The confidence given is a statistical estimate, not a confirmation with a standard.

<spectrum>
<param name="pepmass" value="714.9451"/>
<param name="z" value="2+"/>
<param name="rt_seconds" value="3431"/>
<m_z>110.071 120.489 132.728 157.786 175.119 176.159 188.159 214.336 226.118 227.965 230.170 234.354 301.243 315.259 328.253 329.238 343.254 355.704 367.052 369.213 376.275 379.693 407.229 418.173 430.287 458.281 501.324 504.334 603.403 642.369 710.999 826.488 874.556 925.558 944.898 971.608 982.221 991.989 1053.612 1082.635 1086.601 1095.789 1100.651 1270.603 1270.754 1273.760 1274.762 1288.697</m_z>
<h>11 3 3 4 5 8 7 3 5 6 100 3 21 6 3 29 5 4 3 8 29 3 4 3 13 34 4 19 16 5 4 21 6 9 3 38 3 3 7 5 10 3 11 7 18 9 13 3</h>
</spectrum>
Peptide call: (+229.16)-VEPSALVQK(+229.16)
Match confidence: 0.99
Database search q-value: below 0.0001
Source protein: Ubiquitin carboxyl-terminal hydrolase MINDY-3 homolog (mindy3, Q9VWN5)
Protein positions: 126-134
Fragment annotation:
376.28: y1
504.33: y2
603.40: y3
874.56: y6
971.61: y7
1100.65: y8
329.24: b1
458.28: b2
642.37: b4
826.49: b6
925.56: b7
1053.61: b8
1082.64: y8-H2O
301.24: a1
430.29: a2
369.21: int PSAL
230.17: tag ion

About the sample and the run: The biological source of the sample is Drosophila melanogaster. Conditions of this sample: material: embryos; time: 18-24 h after egg laying; extract: anti-HA immunoprecipitation; mixed conditions: BRWD3-HA IP and Oregon-R control IP, 3 replicates each. Digestion protease: trypsin. The peptide ions were fragmented by HCD; the mass spectrometer was Orbitrap Fusion.